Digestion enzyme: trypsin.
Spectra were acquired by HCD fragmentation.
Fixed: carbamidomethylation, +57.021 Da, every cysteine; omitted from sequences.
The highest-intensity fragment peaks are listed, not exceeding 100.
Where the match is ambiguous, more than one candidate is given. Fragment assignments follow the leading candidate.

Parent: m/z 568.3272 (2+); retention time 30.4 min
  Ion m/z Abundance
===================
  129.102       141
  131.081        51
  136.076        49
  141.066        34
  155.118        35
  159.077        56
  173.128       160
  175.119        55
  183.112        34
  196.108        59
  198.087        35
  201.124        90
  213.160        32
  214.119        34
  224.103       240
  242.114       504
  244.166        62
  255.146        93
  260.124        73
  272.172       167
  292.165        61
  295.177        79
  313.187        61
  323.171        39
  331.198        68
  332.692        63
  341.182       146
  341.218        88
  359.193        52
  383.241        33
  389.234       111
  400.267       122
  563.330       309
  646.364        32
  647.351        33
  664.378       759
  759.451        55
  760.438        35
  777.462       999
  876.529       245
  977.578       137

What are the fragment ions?
175.119 y1, 272.172 y2, 400.267 y3, 563.330 y4, 664.378 y5, 332.692 y5 2+, 777.462 y6, 389.234 y6 2+, 876.529 y7, 977.578 y8, 159.077 b2, 260.124 b3, 359.193 b4, 255.146 y2-NH3, 383.241 y3-NH3, 646.364 y5-H2O, 647.351 y5-NH3, 759.451 y6-H2O, 760.438 y6-NH3, 141.066 b2-H2O, 242.114 b3-H2O, 341.182 b4-H2O, 131.081 a2, 331.198 a4, 173.128 int(TV-CO), 183.112 int(TV-H2O), 201.124 int(TV), 213.160 int(VL), 292.165 int(YK), 136.076 imm(Y)

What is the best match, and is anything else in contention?
1. GTTVLTYKPR (0.99)

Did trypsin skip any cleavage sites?
None.